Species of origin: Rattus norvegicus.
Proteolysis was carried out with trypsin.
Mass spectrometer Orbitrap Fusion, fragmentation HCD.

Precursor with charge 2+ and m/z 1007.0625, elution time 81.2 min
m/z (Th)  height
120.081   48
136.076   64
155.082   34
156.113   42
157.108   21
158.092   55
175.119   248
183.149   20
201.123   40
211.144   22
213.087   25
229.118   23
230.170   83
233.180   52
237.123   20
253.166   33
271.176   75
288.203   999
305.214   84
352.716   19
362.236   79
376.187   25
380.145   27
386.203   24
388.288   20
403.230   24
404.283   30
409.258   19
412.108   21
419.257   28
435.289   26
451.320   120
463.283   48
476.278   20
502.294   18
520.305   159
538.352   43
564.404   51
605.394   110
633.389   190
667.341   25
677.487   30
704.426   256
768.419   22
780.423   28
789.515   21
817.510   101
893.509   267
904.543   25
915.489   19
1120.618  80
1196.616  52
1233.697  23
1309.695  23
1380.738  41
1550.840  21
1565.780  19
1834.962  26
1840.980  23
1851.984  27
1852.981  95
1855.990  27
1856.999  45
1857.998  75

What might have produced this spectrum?
(+304.21)-GTGIAISTDILTYDIR - very high

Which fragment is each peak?
175.12 y1 | 288.20 y2 | 403.23 y3 | 667.34 y5 | 780.42 y6 | 893.51 y7 | 1196.62 y10 | 1309.70 y11 | 1380.74 y12 | 1550.84 y14 | 362.24 b1 | 463.28 b2 | 520.31 b3 | 633.39 b4 | 704.43 b5 | 817.51 b6 | 904.54 b7 | 1120.62 b9 | 1233.70 b10 | 157.11 y1-H2O | 158.09 y1-NH3 | 271.18 y2-NH3 | 386.20 y3-NH3 | 502.29 b3-H2O | 435.29 a2 | 605.39 a4 | 789.52 a6 | 201.12 internal IS | 229.12 internal DI | 380.15 internal TYD | 136.08 immonium Y | 305.21 tag ion